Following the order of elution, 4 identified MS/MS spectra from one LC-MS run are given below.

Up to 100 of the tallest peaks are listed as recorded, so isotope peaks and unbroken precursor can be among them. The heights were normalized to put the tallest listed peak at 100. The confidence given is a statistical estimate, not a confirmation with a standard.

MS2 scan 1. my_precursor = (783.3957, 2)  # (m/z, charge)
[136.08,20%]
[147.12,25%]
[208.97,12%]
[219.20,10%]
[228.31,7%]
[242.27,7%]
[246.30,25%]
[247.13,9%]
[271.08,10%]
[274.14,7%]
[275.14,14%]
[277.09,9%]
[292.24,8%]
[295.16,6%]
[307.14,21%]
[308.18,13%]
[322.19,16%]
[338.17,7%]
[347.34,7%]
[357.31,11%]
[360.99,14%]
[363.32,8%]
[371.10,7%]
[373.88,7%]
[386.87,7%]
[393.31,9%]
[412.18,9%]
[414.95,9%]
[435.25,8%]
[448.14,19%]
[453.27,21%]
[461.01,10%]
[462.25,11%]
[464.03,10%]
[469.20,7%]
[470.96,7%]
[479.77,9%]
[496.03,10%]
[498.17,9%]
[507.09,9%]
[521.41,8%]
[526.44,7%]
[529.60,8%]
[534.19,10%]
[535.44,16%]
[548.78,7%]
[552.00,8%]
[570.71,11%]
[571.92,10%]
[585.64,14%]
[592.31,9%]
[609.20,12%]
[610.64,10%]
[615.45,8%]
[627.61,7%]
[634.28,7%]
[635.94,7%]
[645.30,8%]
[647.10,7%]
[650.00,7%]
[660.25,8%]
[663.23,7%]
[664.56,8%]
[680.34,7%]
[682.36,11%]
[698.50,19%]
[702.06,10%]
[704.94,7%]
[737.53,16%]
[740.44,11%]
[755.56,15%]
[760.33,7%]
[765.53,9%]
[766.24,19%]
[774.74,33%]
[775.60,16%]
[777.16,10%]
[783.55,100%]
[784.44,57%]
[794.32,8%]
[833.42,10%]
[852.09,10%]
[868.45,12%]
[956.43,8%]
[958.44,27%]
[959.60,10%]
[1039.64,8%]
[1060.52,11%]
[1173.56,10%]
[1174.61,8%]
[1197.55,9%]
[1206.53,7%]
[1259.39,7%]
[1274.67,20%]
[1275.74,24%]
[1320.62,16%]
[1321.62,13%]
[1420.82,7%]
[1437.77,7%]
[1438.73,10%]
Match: KYTNTFIYSSDVK
Assignment confidence: 0.99
Matched intensity: 31%
Organism: Ruminiclostridium cellulolyticum
Order not shown by the fragments: none
Assignments:
  147.12 y1
  246.30 y2
  360.99 y3
  448.14 y4
  535.44 y5
  698.50 y6
  958.44 y8
  479.77 y8(2+)
  1173.56 y10
  1274.67 y11
  1437.77 y12
  292.24 b2
  393.31 b3
  507.09 b4
  755.56 b6
  868.45 b7
  1320.62 b11
  228.31 y2-H2O
  680.34 y6-H2O
  794.32 y7-NH3
  274.14 b2-H2O
  275.14 b2-NH3
  774.74 precursor-H2O(2+)
  136.08 imm. Y
  959.60 y8 isotope
  1174.61 y10 isotope
  1321.62 b11 isotope

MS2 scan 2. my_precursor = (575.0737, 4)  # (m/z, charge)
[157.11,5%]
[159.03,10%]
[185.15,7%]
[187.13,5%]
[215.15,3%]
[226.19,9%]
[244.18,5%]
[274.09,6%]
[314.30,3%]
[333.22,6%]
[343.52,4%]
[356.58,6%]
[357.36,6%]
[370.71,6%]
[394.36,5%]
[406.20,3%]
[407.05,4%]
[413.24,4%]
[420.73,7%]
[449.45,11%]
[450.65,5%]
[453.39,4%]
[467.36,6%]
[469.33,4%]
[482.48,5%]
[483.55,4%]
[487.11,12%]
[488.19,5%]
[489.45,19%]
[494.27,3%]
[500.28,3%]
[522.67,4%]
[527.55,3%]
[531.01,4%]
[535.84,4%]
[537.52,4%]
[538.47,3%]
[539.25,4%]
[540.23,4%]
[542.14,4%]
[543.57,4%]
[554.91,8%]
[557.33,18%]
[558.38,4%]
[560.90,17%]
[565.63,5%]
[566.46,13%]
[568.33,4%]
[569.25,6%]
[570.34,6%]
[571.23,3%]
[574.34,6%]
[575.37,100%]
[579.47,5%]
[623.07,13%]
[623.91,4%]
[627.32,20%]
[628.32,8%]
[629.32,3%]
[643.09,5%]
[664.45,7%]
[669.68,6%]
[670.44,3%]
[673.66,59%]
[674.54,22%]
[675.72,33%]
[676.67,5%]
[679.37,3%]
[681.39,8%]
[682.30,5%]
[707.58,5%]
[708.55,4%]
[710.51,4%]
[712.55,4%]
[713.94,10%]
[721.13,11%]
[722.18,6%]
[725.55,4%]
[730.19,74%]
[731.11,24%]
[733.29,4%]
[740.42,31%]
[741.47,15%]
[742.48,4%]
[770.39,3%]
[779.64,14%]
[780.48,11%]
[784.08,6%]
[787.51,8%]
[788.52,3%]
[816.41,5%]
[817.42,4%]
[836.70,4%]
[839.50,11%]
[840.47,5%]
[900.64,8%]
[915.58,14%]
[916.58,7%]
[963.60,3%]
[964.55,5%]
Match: SADPKQIVLTSNKPLKEDSVK
Assignment confidence: 0.99
Matched intensity: 39%
Organism: Ruminiclostridium cellulolyticum
Order not shown by the fragments: S1-A2, P4-Q6, S11-K13, P14-D18, S19-K21
Assignments:
  333.22 y3
  915.58 y8
  623.07 y11(2+)
  673.66 y12(2+)
  730.19 y13(2+)
  487.11 y13(3+)
  779.64 y14(2+)
  675.72 y18(3+)
  713.94 y19(3+)
  159.03 b2
  274.09 b3
  627.32 b6
  839.50 b8
  420.73 b8(2+)
  664.45 y12-H2O(2+)
  721.13 y13-H2O(2+)
  449.45 y12(3+) or y8-H2O(2+)
  740.42 b7 or b14(2+)
  628.32 b6 isotope
  840.47 b8 isotope

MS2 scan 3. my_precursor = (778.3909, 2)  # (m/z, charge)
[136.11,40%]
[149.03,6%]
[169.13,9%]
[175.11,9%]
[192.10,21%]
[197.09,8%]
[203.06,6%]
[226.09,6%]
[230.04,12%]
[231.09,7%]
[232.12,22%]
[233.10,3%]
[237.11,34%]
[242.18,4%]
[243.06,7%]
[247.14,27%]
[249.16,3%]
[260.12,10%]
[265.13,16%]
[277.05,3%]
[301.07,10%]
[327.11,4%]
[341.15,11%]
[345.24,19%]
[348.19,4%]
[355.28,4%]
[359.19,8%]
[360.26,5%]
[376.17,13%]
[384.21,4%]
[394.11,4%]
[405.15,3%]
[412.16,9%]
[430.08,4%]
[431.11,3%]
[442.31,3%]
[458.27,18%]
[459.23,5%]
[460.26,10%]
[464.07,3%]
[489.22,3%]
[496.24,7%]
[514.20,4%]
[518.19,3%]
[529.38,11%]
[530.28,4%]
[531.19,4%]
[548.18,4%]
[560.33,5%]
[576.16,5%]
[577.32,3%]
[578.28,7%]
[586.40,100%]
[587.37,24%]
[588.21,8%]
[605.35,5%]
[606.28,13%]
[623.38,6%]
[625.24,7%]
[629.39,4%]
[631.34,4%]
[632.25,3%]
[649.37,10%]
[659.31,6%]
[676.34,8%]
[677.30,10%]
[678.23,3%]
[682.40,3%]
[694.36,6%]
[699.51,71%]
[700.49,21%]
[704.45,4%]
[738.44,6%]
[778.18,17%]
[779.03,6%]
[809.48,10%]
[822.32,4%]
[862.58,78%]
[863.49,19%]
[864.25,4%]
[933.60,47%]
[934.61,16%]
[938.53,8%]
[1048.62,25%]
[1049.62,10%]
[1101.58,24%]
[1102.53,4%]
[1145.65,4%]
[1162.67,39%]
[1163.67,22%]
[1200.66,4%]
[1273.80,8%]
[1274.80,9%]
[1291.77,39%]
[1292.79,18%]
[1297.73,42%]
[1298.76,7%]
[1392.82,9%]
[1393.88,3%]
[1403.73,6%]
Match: YTENDAYIGALIGR
Assignment confidence: 0.99
Matched intensity: 62%
Organism: Ruminiclostridium cellulolyticum
Order not shown by the fragments: none
Assignments:
  175.11 y1
  232.12 y2
  345.24 y3
  458.27 y4
  529.38 y5
  586.40 y6
  699.51 y7
  862.58 y8
  933.60 y9
  1048.62 y10
  1162.67 y11
  1291.77 y12
  1392.82 y13
  265.13 b2
  394.11 b3
  623.38 b5
  694.36 b6
  682.40 y7-NH3
  1145.65 y11-NH3
  247.14 b2-H2O
  376.17 b3-H2O
  605.35 b5-H2O
  606.28 b5-NH3
  676.34 b6-H2O
  677.30 b6-NH3
  237.11 a2
  459.23 y4 isotope
  530.28 y5 isotope
  587.37 y6 isotope
  678.23 b6-NH3 isotope
  700.49 y7 isotope
  863.49 y8 isotope
  934.61 y9 isotope
  1049.62 y10 isotope
  1163.67 y11 isotope
  1292.79 y12 isotope
  1393.88 y13 isotope

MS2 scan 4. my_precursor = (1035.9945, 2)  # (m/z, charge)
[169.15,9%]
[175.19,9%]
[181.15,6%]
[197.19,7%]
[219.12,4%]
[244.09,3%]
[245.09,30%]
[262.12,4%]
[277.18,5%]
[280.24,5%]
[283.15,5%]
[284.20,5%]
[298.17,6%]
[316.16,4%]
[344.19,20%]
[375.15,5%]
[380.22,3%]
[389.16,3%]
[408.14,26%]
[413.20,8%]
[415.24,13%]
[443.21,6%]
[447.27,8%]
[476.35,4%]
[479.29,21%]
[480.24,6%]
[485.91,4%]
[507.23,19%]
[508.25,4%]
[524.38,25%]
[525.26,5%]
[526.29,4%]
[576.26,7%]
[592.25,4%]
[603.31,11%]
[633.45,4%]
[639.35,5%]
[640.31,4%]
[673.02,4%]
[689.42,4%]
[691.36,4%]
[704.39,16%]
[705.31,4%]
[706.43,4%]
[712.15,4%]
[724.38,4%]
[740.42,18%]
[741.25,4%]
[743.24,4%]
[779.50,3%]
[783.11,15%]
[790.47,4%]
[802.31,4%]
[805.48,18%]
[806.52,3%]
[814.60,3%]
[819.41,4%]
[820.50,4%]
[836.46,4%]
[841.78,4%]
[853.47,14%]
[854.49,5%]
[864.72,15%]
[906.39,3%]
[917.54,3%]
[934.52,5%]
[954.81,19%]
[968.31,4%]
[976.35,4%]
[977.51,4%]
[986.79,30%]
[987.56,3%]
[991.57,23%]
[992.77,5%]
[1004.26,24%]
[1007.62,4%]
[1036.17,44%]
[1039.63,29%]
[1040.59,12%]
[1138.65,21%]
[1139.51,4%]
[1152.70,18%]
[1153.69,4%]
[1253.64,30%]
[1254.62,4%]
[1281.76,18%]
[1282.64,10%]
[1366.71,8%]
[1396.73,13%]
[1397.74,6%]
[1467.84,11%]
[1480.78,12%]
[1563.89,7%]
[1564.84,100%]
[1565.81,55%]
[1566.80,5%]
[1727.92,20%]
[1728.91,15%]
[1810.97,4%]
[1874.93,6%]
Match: VPM[Oxidation]YPADEIWITDTTFR
Assignment confidence: 0.99
Matched intensity: 51%
Organism: Ruminiclostridium cellulolyticum
Order not shown by the fragments: T14-F16
Assignments:
  175.19 y1
  524.38 y4
  639.35 y5
  740.42 y6
  853.47 y7
  1039.63 y8
  1152.70 y9
  1281.76 y10
  1396.73 y11
  1467.84 y12
  1564.84 y13
  783.11 y13(2+)
  1727.92 y14
  864.72 y14(2+)
  1874.93 y15
  986.79 y16(2+)
  197.19 b2
  344.19 b3
  507.23 b4
  790.47 b7
  836.46 y7-NH3
  169.15 a2
  316.16 a3
  479.29 a4
  508.25 b4 isotope
  525.26 y4 isotope
  741.25 y6 isotope
  854.49 y7 isotope
  1040.59 y8 isotope
  1153.69 y9 isotope
  1282.64 y10 isotope
  1397.74 y11 isotope
  1565.81 y13 isotope
  1728.91 y14 isotope

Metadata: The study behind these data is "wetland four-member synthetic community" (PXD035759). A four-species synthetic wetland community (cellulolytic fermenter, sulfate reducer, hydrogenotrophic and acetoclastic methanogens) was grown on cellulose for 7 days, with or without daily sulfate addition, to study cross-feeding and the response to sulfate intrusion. Recorded for this sample: organism: Ruminiclostridium cellulolyticum + Desulfovibrio vulgaris + Methanospirillum hungatei + Methanosaeta concilii; strain: H10 + Hildenborough + JF-1 + GP6; material: cells (quad-culture cell pellet); medium: modified VM medium with 10 g/L cellulose. Digestion of the proteins employed trypsin. Acquisition: HCD on LTQ Orbitrap Elite. Expect fragment mass errors of up to 0.5 m/z.